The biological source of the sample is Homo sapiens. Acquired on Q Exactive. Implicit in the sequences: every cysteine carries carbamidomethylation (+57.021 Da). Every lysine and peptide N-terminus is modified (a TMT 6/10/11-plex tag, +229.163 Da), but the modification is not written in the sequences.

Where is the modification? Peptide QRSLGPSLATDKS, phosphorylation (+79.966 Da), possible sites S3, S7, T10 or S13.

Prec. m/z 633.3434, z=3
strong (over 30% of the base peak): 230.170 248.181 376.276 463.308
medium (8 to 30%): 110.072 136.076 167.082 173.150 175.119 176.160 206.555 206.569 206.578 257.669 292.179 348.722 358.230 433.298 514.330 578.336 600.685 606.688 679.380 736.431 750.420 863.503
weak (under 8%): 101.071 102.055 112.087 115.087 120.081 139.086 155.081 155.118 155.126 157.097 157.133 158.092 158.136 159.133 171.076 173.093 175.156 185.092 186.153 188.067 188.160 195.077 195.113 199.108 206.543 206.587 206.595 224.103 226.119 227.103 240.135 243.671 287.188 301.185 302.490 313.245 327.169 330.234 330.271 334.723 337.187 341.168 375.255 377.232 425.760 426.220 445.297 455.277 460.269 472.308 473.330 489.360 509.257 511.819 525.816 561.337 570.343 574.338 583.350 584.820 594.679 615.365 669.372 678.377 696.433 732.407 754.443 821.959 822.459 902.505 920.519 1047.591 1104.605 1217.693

b(3)(2+) at 341.168, b(5)(2+) at 426.220 and y(8) at 1047.591: consistent with S3, not with S7. The ions y(4) at 679.380, y(5) at 750.420 and y(6) at 863.503 fit S3 and not T10. When tested against y(2) at 463.308, y(4) at 679.380 and y(5) at 750.420, the placement at S3 holds and the placement at S13 does not. So it is S3: QRS(ph)LGPSLATDKS.

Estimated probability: 99%
Fragment annotation: immonium Q at 101.071, immonium R-NH3 at 112.087, cleaved tag at 230.170, b(2)(2+) at 257.669, b(3)-H3PO4(2+) at 292.179, a(1) at 330.234, b(3)(2+) at 341.168, b(4)-H3PO4(2+) at 348.722, b(1) at 358.230, b(5)-H3PO4(2+) at 377.232, b(6)-H3PO4(2+) at 425.760, b(5)(2+) at 426.220, y(2)-H2O at 445.297, y(2) at 463.308, b(7)-H2O(2+) at 509.257, b(2) at 514.330, b(8)-H3PO4(2+) at 525.816, b(9)-H3PO4(2+) at 561.337, internal-TDK at 574.338, y(3) at 578.336, b(3)-H3PO4 at 583.350, parent-H3PO4(3+) at 600.685, b(11)-H3PO4(2+) at 669.372, y(4) at 679.380, b(4)-H3PO4 at 696.433, y(5)-H2O at 732.407, y(5) at 750.420, y(6) at 863.503, y(8) at 1047.591, y(9) at 1104.605, y(10) at 1217.693